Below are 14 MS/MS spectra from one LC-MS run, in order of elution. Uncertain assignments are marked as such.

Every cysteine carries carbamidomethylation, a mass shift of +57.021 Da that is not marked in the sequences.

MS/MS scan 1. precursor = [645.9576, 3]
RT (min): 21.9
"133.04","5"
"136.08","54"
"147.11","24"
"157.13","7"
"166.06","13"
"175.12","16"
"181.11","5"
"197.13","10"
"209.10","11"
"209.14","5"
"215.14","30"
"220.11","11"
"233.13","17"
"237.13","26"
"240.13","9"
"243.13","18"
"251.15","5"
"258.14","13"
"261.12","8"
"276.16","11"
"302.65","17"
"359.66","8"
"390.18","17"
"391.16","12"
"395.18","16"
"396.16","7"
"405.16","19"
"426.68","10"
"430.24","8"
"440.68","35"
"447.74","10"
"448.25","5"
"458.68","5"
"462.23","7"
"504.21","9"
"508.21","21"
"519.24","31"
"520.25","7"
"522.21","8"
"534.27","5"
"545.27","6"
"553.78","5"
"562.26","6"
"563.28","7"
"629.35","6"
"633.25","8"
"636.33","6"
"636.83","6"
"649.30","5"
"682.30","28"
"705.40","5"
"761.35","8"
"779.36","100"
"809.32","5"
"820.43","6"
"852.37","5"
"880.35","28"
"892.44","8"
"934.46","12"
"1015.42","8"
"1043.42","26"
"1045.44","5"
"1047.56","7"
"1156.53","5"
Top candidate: VHMGHSCAYIPYGGEEK picked at isotope +1, 99%
Ions assigned: {"133.04": "imm C(cam)", "136.08": "imm Y", "147.11": "y1", "209.14": "a2", "233.13": "internal-PY-CO", "237.13": "b2", "258.14": "y2-H2O", "261.12": "internal-PY", "276.16": "y2", "390.18": "y7^2", "396.16": "b7-H2O^2", "405.16": "b7^2", "440.68": "b8^2", "462.23": "y4", "504.21": "internal-PYGGE", "519.24": "y5", "522.21": "b9^2", "562.26": "b5", "633.25": "internal-PYGGEE", "649.30": "b6", "682.30": "y6", "761.35": "y7-H2O", "779.36": "y7", "809.32": "b7", "880.35": "b8", "892.44": "y8", "1015.42": "a9", "1043.42": "b9"}

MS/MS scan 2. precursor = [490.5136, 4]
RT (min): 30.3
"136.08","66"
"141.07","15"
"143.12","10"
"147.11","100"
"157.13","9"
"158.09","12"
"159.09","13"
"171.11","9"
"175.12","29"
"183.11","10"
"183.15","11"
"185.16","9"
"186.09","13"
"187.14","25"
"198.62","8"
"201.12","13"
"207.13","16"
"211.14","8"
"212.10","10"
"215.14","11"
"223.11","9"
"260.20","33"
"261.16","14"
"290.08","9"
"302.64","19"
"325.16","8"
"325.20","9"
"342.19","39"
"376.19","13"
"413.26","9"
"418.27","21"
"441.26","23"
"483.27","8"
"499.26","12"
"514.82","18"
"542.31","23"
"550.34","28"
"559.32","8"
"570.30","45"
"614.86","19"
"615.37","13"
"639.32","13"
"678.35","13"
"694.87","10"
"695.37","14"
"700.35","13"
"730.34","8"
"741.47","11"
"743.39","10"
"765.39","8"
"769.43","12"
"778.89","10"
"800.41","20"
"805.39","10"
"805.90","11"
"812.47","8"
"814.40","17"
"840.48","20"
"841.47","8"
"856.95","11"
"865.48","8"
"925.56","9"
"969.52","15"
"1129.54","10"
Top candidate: ANRVECEAMRPLISAIK picked at isotope +1, 99%
Ions assigned: {"147.11": "y1", "158.09": "a2", "183.15": "internal-PL-CO", "186.09": "b2", "201.12": "y4-NH3^2", "211.14": "internal-PL", "260.20": "y2", "290.08": "internal-EC", "325.16": "b3-NH3", "342.19": "b3", "413.26": "a4", "418.27": "y4", "441.26": "b4", "499.26": "internal-NRVE", "514.82": "y9^2", "542.31": "a5", "550.34": "y10^2", "570.30": "b5", "614.86": "y11^2", "694.87": "y12^2", "695.37": "y12^2+i", "730.34": "b6", "800.41": "y14-NH3^2", "805.39": "b14-H2O^2", "805.90": "b14-NH3^2", "814.40": "b14^2"}

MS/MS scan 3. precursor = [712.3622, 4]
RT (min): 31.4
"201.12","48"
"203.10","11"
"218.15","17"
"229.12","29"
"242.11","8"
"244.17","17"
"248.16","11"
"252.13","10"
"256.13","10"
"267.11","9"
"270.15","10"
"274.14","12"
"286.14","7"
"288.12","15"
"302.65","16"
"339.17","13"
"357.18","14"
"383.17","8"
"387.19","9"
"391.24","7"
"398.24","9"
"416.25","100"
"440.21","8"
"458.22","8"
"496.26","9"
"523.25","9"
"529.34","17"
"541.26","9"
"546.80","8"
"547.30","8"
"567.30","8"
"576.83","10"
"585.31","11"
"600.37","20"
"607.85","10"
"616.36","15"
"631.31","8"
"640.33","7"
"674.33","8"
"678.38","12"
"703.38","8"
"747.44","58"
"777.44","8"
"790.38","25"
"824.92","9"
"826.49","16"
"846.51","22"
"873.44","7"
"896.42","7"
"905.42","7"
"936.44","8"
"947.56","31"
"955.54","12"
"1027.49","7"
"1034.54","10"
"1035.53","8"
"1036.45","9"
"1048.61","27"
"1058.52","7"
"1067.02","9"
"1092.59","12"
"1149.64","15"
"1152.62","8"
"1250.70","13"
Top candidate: VETM(+15.99)HVQDKIDIDNVHELPPGMLAK picked at isotope +1, 90%
Ions assigned: {"201.12": "a2", "218.15": "y2", "229.12": "b2", "546.80": "y10^2", "547.30": "y10^2+i", "616.36": "y6", "824.92": "y15^2", "826.49": "y8", "955.54": "y9", "1058.52": "b18-NH3^2", "1067.02": "b18^2", "1092.59": "y10"}

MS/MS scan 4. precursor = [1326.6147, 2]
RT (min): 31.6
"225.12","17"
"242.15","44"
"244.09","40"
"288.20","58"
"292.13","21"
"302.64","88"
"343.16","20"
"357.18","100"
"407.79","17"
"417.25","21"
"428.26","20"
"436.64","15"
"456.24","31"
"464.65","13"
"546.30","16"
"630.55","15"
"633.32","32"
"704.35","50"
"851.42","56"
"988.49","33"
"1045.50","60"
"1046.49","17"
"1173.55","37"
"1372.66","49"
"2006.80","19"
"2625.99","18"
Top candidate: IQDVYQTGENMAQQGHFASEEIR picked at isotope +1, 98%
Ions assigned: {"225.12": "b2-NH3", "242.15": "b2", "244.09": "internal-QD", "288.20": "y2", "292.13": "internal-YQ", "343.16": "internal-QDV", "357.18": "b3", "417.25": "y3", "456.24": "b4", "546.30": "y4", "633.32": "y5", "704.35": "y6", "851.42": "y7", "988.49": "y8", "1045.50": "y9", "1173.55": "y10", "1372.66": "y12"}

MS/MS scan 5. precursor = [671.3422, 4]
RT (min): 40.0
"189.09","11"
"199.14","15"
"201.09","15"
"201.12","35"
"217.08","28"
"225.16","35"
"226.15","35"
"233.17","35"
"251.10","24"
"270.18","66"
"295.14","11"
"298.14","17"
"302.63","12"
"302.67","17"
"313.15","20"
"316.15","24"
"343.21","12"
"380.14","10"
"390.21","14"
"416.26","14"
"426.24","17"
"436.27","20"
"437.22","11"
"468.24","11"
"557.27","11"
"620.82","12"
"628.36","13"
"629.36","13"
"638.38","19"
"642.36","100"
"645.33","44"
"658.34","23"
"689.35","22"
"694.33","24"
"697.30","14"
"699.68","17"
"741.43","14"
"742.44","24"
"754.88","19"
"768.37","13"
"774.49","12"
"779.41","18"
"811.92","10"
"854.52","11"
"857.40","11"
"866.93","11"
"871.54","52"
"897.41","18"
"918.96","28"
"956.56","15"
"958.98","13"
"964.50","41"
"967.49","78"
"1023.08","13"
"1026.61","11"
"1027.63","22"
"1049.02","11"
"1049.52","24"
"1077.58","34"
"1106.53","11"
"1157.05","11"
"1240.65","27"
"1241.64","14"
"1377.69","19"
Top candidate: VAVVTDYPSQLMHYLGQHPEIQR picked at isotope +1, 99%
Ions assigned: {"189.09": "internal-TD-CO", "199.14": "internal-VV", "201.12": "internal-VT", "217.08": "internal-TD", "270.18": "b3", "298.14": "internal-VTD-H2O", "313.15": "internal-PSQ", "316.15": "internal-VTD", "380.14": "internal-TDY", "390.21": "y6^2", "416.26": "y3", "426.24": "internal-PSQL", "468.24": "internal-PEIQ", "557.27": "internal-PSQLM", "620.82": "y10^2", "642.36": "y5", "645.33": "y16^3", "689.35": "y11^2", "694.33": "internal-PSQLMH", "699.68": "y17^3", "754.88": "y12^2", "779.41": "y6", "866.93": "y14-NH3^2", "918.96": "y15^2", "958.98": "y16-NH3^2", "964.50": "y8", "967.49": "y16^2", "1049.02": "y17^2", "1049.52": "y17^2+i", "1077.58": "y9", "1106.53": "y18^2", "1157.05": "y19^2", "1240.65": "y10", "1377.69": "y11"}

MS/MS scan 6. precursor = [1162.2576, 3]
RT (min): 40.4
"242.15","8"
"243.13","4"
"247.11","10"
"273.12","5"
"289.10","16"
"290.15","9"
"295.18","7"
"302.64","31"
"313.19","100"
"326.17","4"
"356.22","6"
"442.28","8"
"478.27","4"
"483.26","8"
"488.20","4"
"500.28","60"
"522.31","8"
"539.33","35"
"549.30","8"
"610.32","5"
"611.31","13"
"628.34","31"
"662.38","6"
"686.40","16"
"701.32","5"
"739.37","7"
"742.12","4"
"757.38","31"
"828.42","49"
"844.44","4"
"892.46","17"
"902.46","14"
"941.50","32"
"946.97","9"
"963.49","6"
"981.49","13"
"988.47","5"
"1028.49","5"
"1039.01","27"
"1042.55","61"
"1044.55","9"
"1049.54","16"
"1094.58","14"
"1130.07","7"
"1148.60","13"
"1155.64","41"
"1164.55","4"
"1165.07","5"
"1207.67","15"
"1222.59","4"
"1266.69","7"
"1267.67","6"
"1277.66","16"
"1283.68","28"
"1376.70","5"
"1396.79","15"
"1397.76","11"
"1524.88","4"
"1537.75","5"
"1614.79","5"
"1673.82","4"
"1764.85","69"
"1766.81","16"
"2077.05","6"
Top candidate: LLESSDKHALLSFGDGQCQLQLTLAEQPIDR picked at isotope +2, 80% / LLESSDKHALLSFGDGQ(+0.98)CQLQLTLAEQPIDR picked at isotope +1, 5% / LLESSDKHALLSFGDGQCQ(+0.98)LQLTLAEQPIDR picked at isotope +1, 5%
Ions assigned, assuming the first: {"242.15": "internal-QL", "243.13": "internal-LE", "273.12": "y2-NH3", "289.10": "internal-QC", "290.15": "y2", "326.17": "internal-PID", "356.22": "b3", "483.26": "y4-NH3", "500.28": "y4", "610.32": "y5-H2O", "611.31": "y5-NH3", "628.34": "y5", "739.37": "y6-H2O", "757.38": "y6", "828.42": "y7", "892.46": "b8-H2O", "941.50": "y8", "963.49": "b9-H2O", "981.49": "b9", "1042.55": "y9", "1094.58": "b10", "1155.64": "y10", "1164.55": "b21^2", "1207.67": "b11", "1266.69": "y11-NH3", "1277.66": "b12-NH3", "1283.68": "y11", "1396.79": "y12"}

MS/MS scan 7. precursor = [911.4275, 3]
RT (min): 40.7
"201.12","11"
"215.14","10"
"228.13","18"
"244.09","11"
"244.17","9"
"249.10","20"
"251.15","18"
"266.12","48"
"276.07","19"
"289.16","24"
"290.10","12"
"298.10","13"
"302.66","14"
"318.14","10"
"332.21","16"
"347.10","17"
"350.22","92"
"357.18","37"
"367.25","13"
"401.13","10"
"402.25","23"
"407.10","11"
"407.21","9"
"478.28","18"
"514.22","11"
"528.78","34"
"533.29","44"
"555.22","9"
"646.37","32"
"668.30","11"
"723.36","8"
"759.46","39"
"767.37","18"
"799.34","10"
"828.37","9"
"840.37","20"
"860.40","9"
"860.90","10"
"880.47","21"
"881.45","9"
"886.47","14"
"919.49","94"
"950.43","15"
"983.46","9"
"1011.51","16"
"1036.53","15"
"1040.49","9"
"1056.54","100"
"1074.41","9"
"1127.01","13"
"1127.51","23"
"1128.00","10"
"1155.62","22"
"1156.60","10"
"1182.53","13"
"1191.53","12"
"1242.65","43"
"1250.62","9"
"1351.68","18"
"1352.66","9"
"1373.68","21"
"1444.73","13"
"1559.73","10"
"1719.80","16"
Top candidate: VLHQSSDLMCDAMSVHCLLMINR picked at isotope +2, 99%
Ions assigned: {"228.13": "internal-IN", "251.15": "internal-LH", "266.12": "internal-HQ", "276.07": "internal-CD", "289.16": "y2", "290.10": "internal-SSD", "298.10": "internal-HC", "332.21": "b3-H2O", "347.10": "internal-CDA", "350.22": "b3", "402.25": "y3", "407.10": "internal-MCD", "478.28": "b4", "528.78": "y8^2", "533.29": "y4", "646.37": "y5", "759.46": "y6", "767.37": "b7", "860.40": "y14^2", "860.90": "y14^2+i", "919.49": "y7", "1056.54": "y8", "1127.01": "y19^2", "1127.51": "y19^2+i", "1155.62": "y9", "1182.53": "y20-NH3^2", "1242.65": "y10", "1373.68": "y11", "1444.73": "y12", "1559.73": "y13", "1719.80": "y14"}

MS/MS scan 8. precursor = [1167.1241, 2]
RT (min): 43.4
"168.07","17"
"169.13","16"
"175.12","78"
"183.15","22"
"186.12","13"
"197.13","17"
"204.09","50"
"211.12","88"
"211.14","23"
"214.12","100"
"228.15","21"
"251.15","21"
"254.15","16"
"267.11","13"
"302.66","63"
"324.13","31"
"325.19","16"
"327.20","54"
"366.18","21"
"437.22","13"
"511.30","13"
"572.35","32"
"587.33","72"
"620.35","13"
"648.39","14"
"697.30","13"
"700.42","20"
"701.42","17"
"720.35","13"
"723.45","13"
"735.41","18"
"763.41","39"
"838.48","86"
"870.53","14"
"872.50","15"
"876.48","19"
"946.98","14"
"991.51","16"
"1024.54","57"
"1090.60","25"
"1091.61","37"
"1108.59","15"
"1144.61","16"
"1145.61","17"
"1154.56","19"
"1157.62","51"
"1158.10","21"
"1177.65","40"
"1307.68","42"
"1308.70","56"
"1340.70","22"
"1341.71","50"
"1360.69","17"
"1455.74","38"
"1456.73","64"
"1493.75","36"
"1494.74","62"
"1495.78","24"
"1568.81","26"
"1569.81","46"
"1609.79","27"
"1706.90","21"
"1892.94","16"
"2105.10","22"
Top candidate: VNLIGEHIDYSGYAVLPMALR picked at isotope +2, 90%
Ions assigned: {"175.12": "y1", "186.12": "a2", "214.12": "b2", "324.13": "internal-GEH", "327.20": "b3", "587.33": "y5", "700.42": "y6", "735.41": "a7", "763.41": "b7", "870.53": "y8", "876.48": "b8", "991.51": "b9", "1090.60": "y10", "1091.61": "y10+i", "1154.56": "b10", "1177.65": "y11", "1340.70": "y12", "1341.71": "y12+i", "1455.74": "y13", "1456.73": "y13+i", "1568.81": "y14", "1569.81": "y14+i"}

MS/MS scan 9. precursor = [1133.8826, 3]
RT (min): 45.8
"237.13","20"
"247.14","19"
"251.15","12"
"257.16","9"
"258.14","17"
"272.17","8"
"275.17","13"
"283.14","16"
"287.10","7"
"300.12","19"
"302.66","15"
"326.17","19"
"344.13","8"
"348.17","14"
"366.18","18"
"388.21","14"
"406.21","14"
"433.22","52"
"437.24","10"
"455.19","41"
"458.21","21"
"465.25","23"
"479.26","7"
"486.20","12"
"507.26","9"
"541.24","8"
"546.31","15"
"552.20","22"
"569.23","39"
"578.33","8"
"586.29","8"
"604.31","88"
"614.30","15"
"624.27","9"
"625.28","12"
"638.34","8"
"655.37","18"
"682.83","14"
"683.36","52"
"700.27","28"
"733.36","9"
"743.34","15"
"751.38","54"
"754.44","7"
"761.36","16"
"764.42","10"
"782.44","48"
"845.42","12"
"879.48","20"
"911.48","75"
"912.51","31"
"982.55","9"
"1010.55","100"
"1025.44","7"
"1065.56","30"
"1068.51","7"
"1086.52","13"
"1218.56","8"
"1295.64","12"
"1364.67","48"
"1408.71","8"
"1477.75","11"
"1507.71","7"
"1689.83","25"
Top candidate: VFWIHVEVPGQGDNMPDLPSDWKFPTMQK picked at isotope +1, 90% / VFWIHVEVPGQGDN(+0.98)MPDLPSDWKFPTMQK, 5%
Ions assigned, assuming the first: {"237.13": "internal-HV", "247.14": "b2", "251.15": "internal-IH", "257.16": "y2-H2O", "258.14": "y2-NH3", "275.17": "y2", "283.14": "internal-PGQ", "287.10": "internal-GDN", "300.12": "internal-PSD", "302.66": "y5^2", "326.17": "internal-EVP", "344.13": "internal-MPD", "348.17": "internal-HVE-H2O", "366.18": "internal-HVE", "406.21": "y3", "433.22": "b3", "455.19": "internal-PGQGD", "458.21": "internal-PTMQ", "465.25": "internal-HVEV", "479.26": "internal-IHVE", "486.20": "internal-PSDW", "507.26": "y4", "546.31": "b4", "569.23": "internal-PGQGDN", "604.31": "y5", "614.30": "internal-PSDWK", "625.28": "internal-PDLPSD", "655.37": "a5", "682.83": "y11^2", "683.36": "b5", "733.36": "y6-H2O", "751.38": "y6", "754.44": "a6", "761.36": "internal-PSDWKF", "782.44": "b6", "845.42": "y14^2", "879.48": "y7", "911.48": "b7", "982.55": "a8", "1010.55": "b8", "1065.56": "y8", "1364.67": "y11", "1477.75": "y12", "1689.83": "y14"}

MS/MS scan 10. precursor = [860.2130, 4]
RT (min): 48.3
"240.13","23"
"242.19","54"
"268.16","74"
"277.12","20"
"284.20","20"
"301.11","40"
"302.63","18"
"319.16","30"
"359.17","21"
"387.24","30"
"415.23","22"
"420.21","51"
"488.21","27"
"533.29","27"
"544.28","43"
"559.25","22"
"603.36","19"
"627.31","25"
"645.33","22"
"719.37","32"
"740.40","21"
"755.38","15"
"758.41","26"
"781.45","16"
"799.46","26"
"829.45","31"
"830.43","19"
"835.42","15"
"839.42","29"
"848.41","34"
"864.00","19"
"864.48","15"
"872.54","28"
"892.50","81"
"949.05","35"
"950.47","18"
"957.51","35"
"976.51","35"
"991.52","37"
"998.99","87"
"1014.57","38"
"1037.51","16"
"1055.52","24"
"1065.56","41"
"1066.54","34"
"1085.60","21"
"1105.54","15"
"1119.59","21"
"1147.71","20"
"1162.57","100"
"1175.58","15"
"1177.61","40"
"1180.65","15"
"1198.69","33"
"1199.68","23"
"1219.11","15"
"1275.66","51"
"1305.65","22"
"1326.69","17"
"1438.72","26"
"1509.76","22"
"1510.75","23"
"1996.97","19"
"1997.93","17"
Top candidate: LKPGLFETLAQKLPNFEAYLGEKEWLTGDK picked at isotope +2, 98%
Ions assigned: {"242.19": "b2", "268.16": "internal-PGL", "277.12": "internal-FE", "319.16": "y3", "359.17": "internal-PNF", "415.23": "internal-PGLF", "420.21": "y4", "488.21": "internal-PNFE", "533.29": "y5", "544.28": "y9-H2O^2", "559.25": "internal-PNFEA", "645.33": "internal-PGLFET", "719.37": "y6", "755.38": "y13^2", "848.41": "y7", "976.51": "y8", "998.99": "y17^2", "1055.52": "y18^2", "1065.56": "y28^3", "1105.54": "y9", "1119.59": "y19^2", "1162.57": "y10", "1198.69": "b11", "1219.11": "y21^2", "1275.66": "y11", "1438.72": "y12", "1509.76": "y13", "1996.97": "y17"}

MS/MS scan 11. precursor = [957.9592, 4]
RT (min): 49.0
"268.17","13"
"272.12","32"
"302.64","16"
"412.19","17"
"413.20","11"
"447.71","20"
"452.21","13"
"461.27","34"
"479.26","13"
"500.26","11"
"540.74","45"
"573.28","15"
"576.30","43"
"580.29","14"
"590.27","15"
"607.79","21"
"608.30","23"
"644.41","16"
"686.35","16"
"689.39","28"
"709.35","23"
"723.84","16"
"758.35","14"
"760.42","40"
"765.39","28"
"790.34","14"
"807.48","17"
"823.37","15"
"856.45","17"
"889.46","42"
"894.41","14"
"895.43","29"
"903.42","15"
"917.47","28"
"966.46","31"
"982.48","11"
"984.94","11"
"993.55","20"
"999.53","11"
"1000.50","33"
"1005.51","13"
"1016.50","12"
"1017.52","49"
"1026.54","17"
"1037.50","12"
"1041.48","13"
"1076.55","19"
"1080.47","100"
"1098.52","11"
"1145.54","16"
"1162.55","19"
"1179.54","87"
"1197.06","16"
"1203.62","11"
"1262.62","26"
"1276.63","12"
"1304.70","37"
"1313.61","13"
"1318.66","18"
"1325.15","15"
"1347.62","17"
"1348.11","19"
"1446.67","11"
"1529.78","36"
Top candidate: NPRPDNEAADVPPEVDHDILESVDSVQEAIDSLNK picked at isotope +1, 99%
Ions assigned: {"272.12": "internal-EAA", "412.19": "b7^2", "447.71": "b8^2", "461.27": "y4", "479.26": "internal-HDIL", "500.26": "y9-H2O^2", "540.74": "b10^2", "576.30": "y5", "580.29": "b5", "590.27": "b11^2", "689.39": "y6", "760.42": "y7", "823.37": "b7", "889.46": "y8", "894.41": "b8", "984.94": "b18^2", "1000.50": "y9-NH3", "1017.52": "y9", "1041.48": "b19^2", "1080.47": "b10", "1162.55": "b21^2", "1179.54": "b11", "1197.06": "b22-H2O^2", "1203.62": "y11", "1276.63": "y23^2", "1318.66": "y12", "1325.15": "y24^2", "1347.62": "b25-H2O^2", "1348.11": "b25-NH3^2"}

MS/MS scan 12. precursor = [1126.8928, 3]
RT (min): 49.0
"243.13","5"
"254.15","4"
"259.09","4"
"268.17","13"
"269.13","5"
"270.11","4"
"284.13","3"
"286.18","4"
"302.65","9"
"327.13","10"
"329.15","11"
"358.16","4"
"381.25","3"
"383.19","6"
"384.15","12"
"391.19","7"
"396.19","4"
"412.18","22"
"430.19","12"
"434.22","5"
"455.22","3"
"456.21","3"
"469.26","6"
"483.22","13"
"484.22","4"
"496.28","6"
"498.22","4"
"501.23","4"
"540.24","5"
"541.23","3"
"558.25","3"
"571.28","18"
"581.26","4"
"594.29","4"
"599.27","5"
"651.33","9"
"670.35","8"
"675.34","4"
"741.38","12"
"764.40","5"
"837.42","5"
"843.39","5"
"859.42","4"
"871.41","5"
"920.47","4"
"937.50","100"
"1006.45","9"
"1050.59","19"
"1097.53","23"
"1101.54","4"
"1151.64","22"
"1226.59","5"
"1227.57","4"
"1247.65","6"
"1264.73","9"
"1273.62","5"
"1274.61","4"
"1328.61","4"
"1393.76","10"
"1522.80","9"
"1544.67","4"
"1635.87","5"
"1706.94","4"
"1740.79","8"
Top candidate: DVNTAGPNDPGIIDEYALEELTLPVAVHMQR picked at isotope +1, 80% / DVNTAGPN(+0.98)DPGIIDEYALEELTLPVAVHMQR, 20%
Ions assigned, assuming the first: {"243.13": "internal-LE", "259.09": "internal-EE", "268.17": "internal-PGI", "269.13": "internal-GPN", "270.11": "internal-DPG", "327.13": "internal-PND", "329.15": "b3", "358.16": "internal-IDE", "381.25": "internal-PGII", "383.19": "internal-DPGI", "412.18": "b4-H2O", "430.19": "b4", "434.22": "y3", "469.26": "y8^2", "483.22": "b5-H2O", "496.28": "internal-PGIID", "501.23": "b5", "540.24": "b6-H2O", "541.23": "b6-NH3", "558.25": "b6", "571.28": "y4", "594.29": "internal-PNDPGI", "670.35": "y5", "741.38": "y6", "920.47": "y8-NH3", "937.50": "y8", "1050.59": "y9", "1151.64": "y10", "1247.65": "y22^2", "1264.73": "y11", "1393.76": "y12", "1522.80": "y13", "1635.87": "y14", "1706.94": "y15"}

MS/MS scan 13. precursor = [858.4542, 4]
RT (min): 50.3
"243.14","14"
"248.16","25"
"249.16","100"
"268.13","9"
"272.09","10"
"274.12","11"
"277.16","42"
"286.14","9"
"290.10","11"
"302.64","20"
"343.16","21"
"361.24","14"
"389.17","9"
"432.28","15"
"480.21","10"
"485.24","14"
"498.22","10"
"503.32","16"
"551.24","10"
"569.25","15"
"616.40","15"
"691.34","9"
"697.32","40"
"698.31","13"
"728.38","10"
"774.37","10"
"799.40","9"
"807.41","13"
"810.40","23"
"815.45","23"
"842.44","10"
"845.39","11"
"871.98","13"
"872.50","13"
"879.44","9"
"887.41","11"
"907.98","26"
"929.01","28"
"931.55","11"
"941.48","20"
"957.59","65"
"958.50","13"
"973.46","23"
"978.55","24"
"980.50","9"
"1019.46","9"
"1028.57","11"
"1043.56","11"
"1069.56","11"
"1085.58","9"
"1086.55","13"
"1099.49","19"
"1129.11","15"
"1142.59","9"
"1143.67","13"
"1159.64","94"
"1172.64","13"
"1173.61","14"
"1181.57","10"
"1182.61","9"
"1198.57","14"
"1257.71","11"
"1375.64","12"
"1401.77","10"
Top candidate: YLPDPSTAQLSSDVVNIDLNKPMSEVLAALTK picked at isotope +1, 99%
Ions assigned: {"243.14": "internal-NK", "248.16": "y2", "249.16": "a2", "268.13": "internal-PST-H2O", "272.09": "internal-SSD-H2O", "277.16": "b2", "286.14": "internal-PST", "290.10": "internal-SSD", "343.16": "internal-NID", "361.24": "y3", "389.17": "internal-SSDV", "432.28": "y4", "485.24": "internal-PSTAQ", "498.22": "internal-PDPST", "503.32": "y5", "569.25": "internal-PDPSTA", "616.40": "y6", "774.37": "b7", "815.45": "y15^2", "871.98": "y16^2", "929.01": "y17^2", "931.55": "y9", "973.46": "b9", "978.55": "y18^2", "1086.55": "b10", "1129.11": "y21^2", "1159.64": "y11", "1172.64": "y22^2", "1375.64": "b13", "1401.77": "y13"}

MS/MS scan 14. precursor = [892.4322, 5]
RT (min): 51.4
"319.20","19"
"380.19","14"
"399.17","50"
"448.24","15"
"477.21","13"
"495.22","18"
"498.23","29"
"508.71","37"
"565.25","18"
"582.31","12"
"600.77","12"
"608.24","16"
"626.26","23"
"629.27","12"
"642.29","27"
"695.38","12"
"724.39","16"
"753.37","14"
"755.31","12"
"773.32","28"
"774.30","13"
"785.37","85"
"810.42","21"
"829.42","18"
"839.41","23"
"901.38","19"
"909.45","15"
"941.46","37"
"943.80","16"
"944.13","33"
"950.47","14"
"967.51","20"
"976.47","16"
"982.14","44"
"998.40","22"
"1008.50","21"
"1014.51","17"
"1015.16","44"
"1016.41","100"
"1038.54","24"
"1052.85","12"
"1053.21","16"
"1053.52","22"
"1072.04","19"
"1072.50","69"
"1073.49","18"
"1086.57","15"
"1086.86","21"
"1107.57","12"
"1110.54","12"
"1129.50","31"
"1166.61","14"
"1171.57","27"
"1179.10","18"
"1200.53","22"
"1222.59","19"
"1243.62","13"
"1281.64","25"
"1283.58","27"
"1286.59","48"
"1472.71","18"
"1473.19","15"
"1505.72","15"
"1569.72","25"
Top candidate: ELHDMFQDLATLVDSQQETIDKIEYNVDQAKDYIETAK picked at isotope +1, 85% / ELHDMFQDLATLVDSQ(+0.98)QETIDKIEYNVDQAKDYIETAK, 5% / ELHDMFQDLATLVDSQQ(+0.98)ETIDKIEYNVDQAKDYIETAK, 5%
Ions assigned, assuming the first: {"319.20": "y3", "380.19": "b3", "448.24": "y4", "477.21": "b4-H2O", "495.22": "b4", "508.71": "b8^2", "565.25": "b9^2", "600.77": "b10^2", "608.24": "b5-H2O", "626.26": "b5", "642.29": "b11-H2O^2", "724.39": "y6", "755.31": "b6-H2O", "773.32": "b6", "829.42": "y14^2", "839.41": "y7", "901.38": "b7", "941.46": "y16-H2O^2", "943.80": "y24^3", "944.13": "y24^3+i", "950.47": "y16^2", "967.51": "y8", "982.14": "y25^3", "998.40": "b8-H2O", "1014.51": "y17^2", "1015.16": "y26^3", "1016.41": "b8", "1038.54": "y9", "1052.85": "y27^3", "1072.04": "y18^2", "1129.50": "b9", "1166.61": "y10", "1179.10": "y20^2", "1200.53": "b10", "1243.62": "y21^2", "1281.64": "y11", "1283.58": "b11-H2O", "1472.71": "y25^2", "1473.19": "b25-H2O^2"}

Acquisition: Source species: Echinococcus multilocularis. Vesicle tissue lysed in 8 M urea, reduced, alkylated, short SDS-PAGE, lane cut into five slices, in-gel trypsin digestion; nanoLC C18 40-min gradient on Q Exactive, data-dependent top-10 label-free acquisition. The sample: material: metacestode vesicle tissue; method: nanoLC C18, Q Exactive, data-dependent label-free. Peptides were generated by digestion with trypsin. MS/MS fragmentation: HCD.